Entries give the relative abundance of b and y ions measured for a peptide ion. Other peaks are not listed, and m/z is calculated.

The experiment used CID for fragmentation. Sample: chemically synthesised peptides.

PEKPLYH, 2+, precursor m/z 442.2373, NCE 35
156.077 / 55 <y1>
227.103 / 57 <b2>
319.140 / 19 <y2>
329.190 / 8 <y5^2>
355.198 / 32 <b3>
364.703 / 3 <b6^2>
393.711 / 7 <y6^2>
432.224 / 32 <y3>
452.250 / 1 <b4>
529.277 / 100 <y4>
565.334 / 10 <b5>
657.372 / 80 <y5>
728.398 / 67 <b6>
786.414 / 21 <y6>

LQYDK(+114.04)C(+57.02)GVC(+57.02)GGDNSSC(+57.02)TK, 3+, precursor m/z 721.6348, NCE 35
242.150 / 10 <b2>
248.160 / 1 <y2>
348.653 / 1 <y6^2>
381.693 / 1 <b5^2>
405.213 / 6 <b3>
406.166 / 1 <y7^2>
408.191 / 3 <y3>
461.708 / 1 <b6^2>
463.188 / 1 <y9^2>
490.219 / 1 <b7^2>
495.223 / 4 <y4>
520.240 / 4 <b4>
539.753 / 10 <b8^2>
543.203 / 19 <y10^2>
582.255 / 5 <y5>
592.737 / 6 <y11^2>
619.768 / 9 <b9^2>
621.248 / 7 <y12^2>
648.279 / 11 <b10^2>
676.790 / 9 <b11^2>
696.298 / 13 <y6>
701.263 / 20 <y13^2>
734.303 / 2 <b12^2>
762.378 / 4 <b5>
791.325 / 3 <b13^2>
811.325 / 4 <y7>
822.332 / 10 <y14^2>
834.841 / 5 <b14^2>
868.346 / 8 <y8>
878.357 / 2 <b15^2>
879.846 / 22 <y15^2>
922.409 / 5 <b6>
925.368 / 25 <y9>
958.372 / 6 <b16^2>
961.377 / 100 <y16^2>
979.430 / 3 <b7>
1008.896 / 3 <b17^2>
1025.407 / 2 <y17^2>
1078.499 / 10 <b8>
1085.399 / 16 <y10>
1184.467 / 1 <y11>
1241.489 / 2 <y12>
1295.551 / 2 <b10>

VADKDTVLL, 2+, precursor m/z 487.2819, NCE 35
171.113 / 9 <b2>
245.186 / 44 <y2>
286.140 / 2 <b3>
315.658 / 3 <b6^2>
344.254 / 2 <y3>
365.193 / 6 <b7^2>
414.235 / 24 <b4>
421.735 / 100 <b8^2>
437.748 / 1 <y8^2>
445.302 / 2 <y4>
529.262 / 3 <b5>
560.329 / 1 <y5>
630.309 / 5 <b6>
688.424 / 3 <y6>
729.378 / 98 <b7>
803.451 / 33 <y7>
842.462 / 89 <b8>
874.488 / 6 <y8>

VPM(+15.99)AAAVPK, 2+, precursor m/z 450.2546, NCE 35
197.128 / 2 <b2>
244.166 / 9 <y2>
343.234 / 1 <y3>
352.194 / 6 <y7^2>
400.720 / 100 <y8^2>
415.201 / 1 <b4>
485.308 / 2 <y5>
486.238 / 1 <b5>
556.345 / 4 <y6>
557.275 / 4 <b6>
656.344 / 9 <b7>
703.381 / 9 <y7>
800.433 / 2 <y8>

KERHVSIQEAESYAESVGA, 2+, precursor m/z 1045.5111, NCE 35
414.246 / 2 <b3>
533.257 / 1 <y6>
551.305 / 2 <b4>
650.373 / 9 <b5>
654.339 / 2 <b11^2>
697.855 / 2 <b12^2>
737.405 / 2 <b6>
779.386 / 5 <b13^2>
783.352 / 2 <y8>
814.905 / 13 <b14^2>
838.892 / 1 <y16^2>
850.489 / 12 <b7>
879.426 / 25 <b15^2>
912.395 / 1 <y9>
916.942 / 2 <y17^2>
922.942 / 28 <b16^2>
972.477 / 100 <b17^2>
978.548 / 11 <b8>
981.464 / 17 <y18^2>
983.432 / 3 <y10>
1000.987 / 45 <b18^2>
1107.591 / 13 <b9>
1178.628 / 7 <b10>
1240.533 / 1 <y12>
1307.670 / 19 <b11>
1394.702 / 3 <b12>
1557.766 / 7 <b13>
1628.803 / 4 <b14>
1676.776 / 1 <y16>
1757.845 / 1 <b15>

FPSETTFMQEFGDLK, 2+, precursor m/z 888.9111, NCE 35
260.197 / 19 <y2>
332.160 / 6 <b3>
375.224 / 5 <y3>
432.245 / 17 <y4>
461.203 / 17 <b4>
484.231 / 1 <y8^2>
557.766 / 2 <y9^2>
562.251 / 12 <b5>
579.314 / 39 <y5>
608.289 / 2 <y10^2>
663.298 / 13 <b6>
708.356 / 37 <y6>
723.334 / 2 <y12^2>
766.851 / 8 <y13^2>
810.367 / 11 <b7>
815.377 / 100 <y14^2>
836.415 / 46 <y7>
941.407 / 10 <b8>
967.455 / 95 <y8>
1069.466 / 14 <b9>
1114.524 / 91 <y9>
1198.509 / 29 <b10>
1215.571 / 81 <y10>
1316.619 / 80 <y11>
1345.577 / 11 <b11>
1402.598 / 3 <b12>
1445.662 / 20 <y12>
1517.625 / 67 <b13>
1532.694 / 53 <y13>
1629.746 / 4 <y14>
1630.709 / 12 <b14>

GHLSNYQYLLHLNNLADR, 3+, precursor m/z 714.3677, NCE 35
290.146 / 5 <y2>
308.172 / 13 <b3>
361.183 / 2 <y3>
395.204 / 2 <b4>
474.267 / 3 <y4>
476.752 / 12 <y8^2>
482.220 / 1 <b8^2>
509.247 / 2 <b5>
533.294 / 4 <y9^2>
538.762 / 1 <b9^2>
588.310 / 4 <y5>
589.836 / 3 <y10^2>
595.304 / 2 <b10^2>
663.833 / 7 <b11^2>
671.367 / 7 <y11^2>
672.310 / 5 <b6>
702.353 / 94 <y6>
735.397 / 3 <y12^2>
777.397 / 2 <b13^2>
800.369 / 3 <b7>
815.437 / 16 <y7>
816.928 / 13 <y13^2>
834.418 / 1 <b14^2>
873.950 / 16 <y14^2>
890.960 / 2 <b15^2>
917.466 / 82 <y15^2>
926.479 / 2 <b16^2>
952.496 / 19 <y8>
963.432 / 4 <b8>
974.008 / 100 <y16^2>
983.992 / 9 <b17^2>
1042.537 / 1 <y17^2>
1065.580 / 6 <y9>
1076.516 / 4 <b9>
1178.664 / 2 <y10>
1189.600 / 6 <b10>
1341.727 / 1 <y11>

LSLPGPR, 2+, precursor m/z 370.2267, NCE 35
201.123 / 13 <b2>
213.627 / 3 <y4^2>
270.169 / 25 <y5^2>
314.207 / 12 <b3>
329.193 / 3 <y3>
426.246 / 100 <y4>
539.330 / 23 <y5>
626.362 / 5 <y6>

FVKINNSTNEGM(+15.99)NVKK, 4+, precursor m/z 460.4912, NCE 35
247.144 / 9 <b2>
301.687 / 1 <b5^2>
312.492 / 1 <y8^3>
346.692 / 8 <y6^2>
358.708 / 5 <b6^2>
374.276 / 3 <y3>
375.239 / 3 <b3>
402.224 / 16 <b7^2>
411.213 / 4 <y7^2>
413.200 / 1 <y11^3>
468.234 / 8 <y8^2>
488.319 / 4 <y4>
509.769 / 4 <b9^2>
518.758 / 44 <y9^2>
531.607 / 100 <y14^3>
562.274 / 22 <y10^2>
564.951 / 29 <b15^3>
574.291 / 1 <b10^2>
602.366 / 9 <b5>
619.296 / 8 <y11^2>
676.317 / 1 <y12^2>
692.376 / 3 <y6>
716.409 / 3 <b6>
732.859 / 4 <y13^2>

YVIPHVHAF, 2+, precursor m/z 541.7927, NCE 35
166.086 / 2 <y1>
237.123 / 3 <y2>
263.139 / 50 <b2>
305.671 / 8 <b5^2>
354.185 / 9 <y6^2>
374.182 / 4 <y3>
376.223 / 14 <b3>
410.727 / 29 <y7^2>
423.735 / 3 <b7^2>
459.253 / 17 <b8^2>
460.261 / 2 <y8^2>
473.251 / 4 <y4>
610.335 / 5 <b5>
707.362 / 100 <y6>
709.403 / 4 <b6>
820.446 / 25 <y7>
846.462 / 4 <b7>
917.499 / 1 <b8>

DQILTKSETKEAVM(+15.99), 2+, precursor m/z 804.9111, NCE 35
244.093 / 38 <b2>
265.122 / 11 <y2>
336.159 / 7 <y3>
357.177 / 59 <b3>
412.197 / 3 <y7^2>
455.713 / 5 <y8^2>
458.243 / 4 <b8^2>
465.201 / 7 <y4>
470.261 / 23 <b4>
508.767 / 1 <b9^2>
519.760 / 3 <y9^2>
570.284 / 7 <y10^2>
571.309 / 27 <b5>
572.814 / 5 <b10^2>
593.296 / 19 <y5>
626.826 / 20 <y11^2>
637.335 / 12 <b11^2>
672.854 / 19 <b12^2>
683.368 / 27 <y12^2>
694.344 / 38 <y6>
699.404 / 14 <b6>
722.388 / 57 <b13^2>
747.398 / 100 <y13^2>
786.436 / 41 <b7>
823.387 / 14 <y7>
910.419 / 96 <y8>
915.478 / 28 <b8>
1016.526 / 22 <b9>
1038.514 / 45 <y9>
1139.561 / 66 <y10>
1144.621 / 26 <b10>
1252.645 / 31 <y11>
1273.663 / 18 <b11>
1344.701 / 31 <b12>
1365.729 / 5 <y12>
1443.769 / 18 <b13>

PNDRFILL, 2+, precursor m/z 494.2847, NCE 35
212.103 / 3 <b2>
245.186 / 20 <y2>
315.653 / 3 <b5^2>
327.130 / 4 <b3>
358.270 / 23 <y3>
372.195 / 34 <b6^2>
428.737 / 100 <b7^2>
483.231 / 3 <b4>
630.299 / 7 <b5>
661.440 / 6 <y5>
743.383 / 61 <b6>
776.466 / 5 <y6>
856.468 / 23 <b7>
890.509 / 4 <y7>

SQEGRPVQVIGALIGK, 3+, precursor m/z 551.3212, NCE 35
216.098 / 9 <b2>
317.218 / 1 <y3>
328.162 / 2 <b6^2>
336.226 / 2 <y7^2>
345.140 / 3 <b3>
377.696 / 2 <b7^2>
385.760 / 1 <y8^2>
430.302 / 1 <y4>
441.725 / 13 <b8^2>
491.259 / 17 <b9^2>
501.340 / 2 <y5>
558.361 / 18 <y6>
576.312 / 2 <b11^2>
611.831 / 2 <b12^2>
654.411 / 25 <y13^2>
655.316 / 3 <b6>
668.373 / 2 <b13^2>
671.445 / 13 <y7>
718.933 / 100 <y14^2>
754.384 / 2 <b7>
770.513 / 8 <y8>
882.443 / 2 <b8>
898.572 / 2 <y9>
981.511 / 2 <b9>

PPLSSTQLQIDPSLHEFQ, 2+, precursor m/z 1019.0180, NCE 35
308.197 / 1 <b3>
395.229 / 2 <b4>
560.246 / 8 <y4>
583.309 / 1 <b6>
673.330 / 3 <y5>
711.367 / 15 <b7>
760.362 / 3 <y6>
807.928 / 8 <b15^2>
821.907 / 2 <y14^2>
824.451 / 11 <b8>
857.415 / 100 <y7>
872.449 / 22 <b16^2>
945.983 / 39 <b17^2>
952.510 / 11 <b9>
970.492 / 1 <y17^2>
972.442 / 40 <y8>
1065.594 / 31 <b10>
1085.526 / 14 <y9>
1180.621 / 77 <b11>
1213.585 / 8 <y10>
1326.669 / 9 <y11>
1364.706 / 2 <b13>
1454.727 / 2 <y12>
1477.790 / 6 <b14>
1614.849 / 2 <b15>
1743.891 / 1 <b16>